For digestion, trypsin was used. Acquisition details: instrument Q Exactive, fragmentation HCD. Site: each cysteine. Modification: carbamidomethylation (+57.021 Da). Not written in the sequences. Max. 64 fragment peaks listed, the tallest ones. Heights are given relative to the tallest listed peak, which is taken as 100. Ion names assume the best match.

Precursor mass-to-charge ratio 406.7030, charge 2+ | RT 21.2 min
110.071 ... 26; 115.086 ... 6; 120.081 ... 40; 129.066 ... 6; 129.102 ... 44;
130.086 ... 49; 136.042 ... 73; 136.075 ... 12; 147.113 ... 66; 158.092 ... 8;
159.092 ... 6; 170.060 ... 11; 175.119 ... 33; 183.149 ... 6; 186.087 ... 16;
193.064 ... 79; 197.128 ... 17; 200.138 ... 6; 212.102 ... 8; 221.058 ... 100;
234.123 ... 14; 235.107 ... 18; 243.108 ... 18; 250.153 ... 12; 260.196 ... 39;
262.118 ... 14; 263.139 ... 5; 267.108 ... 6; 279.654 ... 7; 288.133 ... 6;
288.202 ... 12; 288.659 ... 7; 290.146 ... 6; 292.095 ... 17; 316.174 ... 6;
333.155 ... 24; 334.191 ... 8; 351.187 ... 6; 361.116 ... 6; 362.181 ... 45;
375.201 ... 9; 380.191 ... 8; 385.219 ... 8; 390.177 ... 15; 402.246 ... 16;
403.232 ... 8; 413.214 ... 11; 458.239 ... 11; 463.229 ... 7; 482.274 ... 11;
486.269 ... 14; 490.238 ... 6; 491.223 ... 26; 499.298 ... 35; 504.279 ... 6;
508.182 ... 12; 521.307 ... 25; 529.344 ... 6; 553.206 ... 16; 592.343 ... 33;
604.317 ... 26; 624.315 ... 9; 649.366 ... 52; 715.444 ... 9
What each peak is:
147.113: y1
260.196: y2
521.307: y4
592.343: y5
649.366: y6
221.058: b2
292.095: b3
553.206: b5
129.102: y1-H2O
130.086: y1-NH3
504.279: y4-NH3
136.042: a1
193.064: a2
129.066: GA internal
158.092: AN-CO internal
186.087: AN internal
234.123: NF-CO internal
243.108: GAN internal
262.118: NF internal
333.155: ANF internal
375.201: NFL internal
390.177: GANF internal
120.081: immonium F
Hits:
- M[Dioxidation]GANFLK, very likely
Mods: dioxidation on M1; Molecular formula: C35H57N9O11S; Calculated mass: 811.3898 Da; Mass error: +2.0 ppm; Explained intensity: 60%; Bond coverage: 5 of 6